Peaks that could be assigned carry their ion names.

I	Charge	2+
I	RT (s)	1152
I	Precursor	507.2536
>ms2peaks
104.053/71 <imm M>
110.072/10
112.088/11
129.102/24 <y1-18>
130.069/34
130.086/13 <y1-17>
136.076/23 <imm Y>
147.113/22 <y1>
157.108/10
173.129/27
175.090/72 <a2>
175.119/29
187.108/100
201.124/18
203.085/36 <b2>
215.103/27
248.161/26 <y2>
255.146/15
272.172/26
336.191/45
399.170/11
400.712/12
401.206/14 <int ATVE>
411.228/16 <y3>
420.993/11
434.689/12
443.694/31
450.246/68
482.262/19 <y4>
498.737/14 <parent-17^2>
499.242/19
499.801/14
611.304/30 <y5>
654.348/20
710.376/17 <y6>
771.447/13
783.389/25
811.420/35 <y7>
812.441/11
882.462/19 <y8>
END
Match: MATVEAYTK, high, 99%
Mods: none | Precursor error: +2.7 ppm | Intensity explained: 43% | Measured neutral mass: 1012.493 Da | Order taken from the database: none

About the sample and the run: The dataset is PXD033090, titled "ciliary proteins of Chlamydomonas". Derived from Chlamydomonas reinhardtii. Recorded for this sample: strain: 21gr (CC-1690, mt+); genotype: wild type; material: cilia. Enzyme used for proteolysis: trypsin. For these measurements the instrument was Q Exactive HF and fragmentation was done by HCD.